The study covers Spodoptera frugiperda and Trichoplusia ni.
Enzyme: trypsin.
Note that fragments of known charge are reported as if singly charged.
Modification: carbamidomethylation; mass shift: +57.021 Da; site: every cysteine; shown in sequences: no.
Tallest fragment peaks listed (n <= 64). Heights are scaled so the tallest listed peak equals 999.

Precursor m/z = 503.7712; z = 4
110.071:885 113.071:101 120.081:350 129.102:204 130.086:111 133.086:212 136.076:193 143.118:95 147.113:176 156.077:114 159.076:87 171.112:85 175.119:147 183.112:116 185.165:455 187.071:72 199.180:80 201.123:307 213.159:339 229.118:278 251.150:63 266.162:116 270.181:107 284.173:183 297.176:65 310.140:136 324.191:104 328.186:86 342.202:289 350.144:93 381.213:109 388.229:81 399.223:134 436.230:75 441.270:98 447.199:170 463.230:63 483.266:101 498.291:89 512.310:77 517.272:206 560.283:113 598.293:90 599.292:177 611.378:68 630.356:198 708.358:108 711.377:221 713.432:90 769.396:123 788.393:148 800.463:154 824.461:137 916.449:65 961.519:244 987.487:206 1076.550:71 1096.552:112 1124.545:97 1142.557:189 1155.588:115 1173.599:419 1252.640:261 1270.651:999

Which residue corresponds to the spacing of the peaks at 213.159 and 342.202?
The residue mass of glutamate (E) is 129.043, which matches the gap of 129.043.

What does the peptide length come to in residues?
Number of residues: 18.

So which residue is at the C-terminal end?
It is lysine (K).

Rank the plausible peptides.
* IVEVLGMPPDHLLDQAHK - confident

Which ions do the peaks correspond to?
110.071 [Imm-H]; 129.102 [y1-H2O]; 130.086 [y1-NH3]; 143.118 [internal LG-CO]; 147.113 [y1]; 171.112 [internal LG]; 185.165 [a2]; 201.123 [internal VE-CO]; 213.159 [b2]; 229.118 [internal VE]; 251.150 [internal HL]; 266.162 [y2-H2O]; 270.181 [internal VLG]; 284.173 [y2]; 310.140 [internal PPD]; 324.191 [b3-H2O]; 328.186 [internal VEV]; 342.202 [b3]; 350.144 [internal PDH]; 399.223 [internal EVLG]; 441.270 [b4]; 447.199 [internal PPDH]; 463.230 [internal PDHL]; 483.266 [y4]; 560.283 [internal PPDHL]; 598.293 [y5]; 611.378 [b6]; 711.377 [y6]; 824.461 [y7]; 961.519 [y8]; 1076.550 [y9]; 1155.588 [y10-H2O]; 1173.599 [y10]; 1252.640 [y11-H2O]; 1270.651 [y11]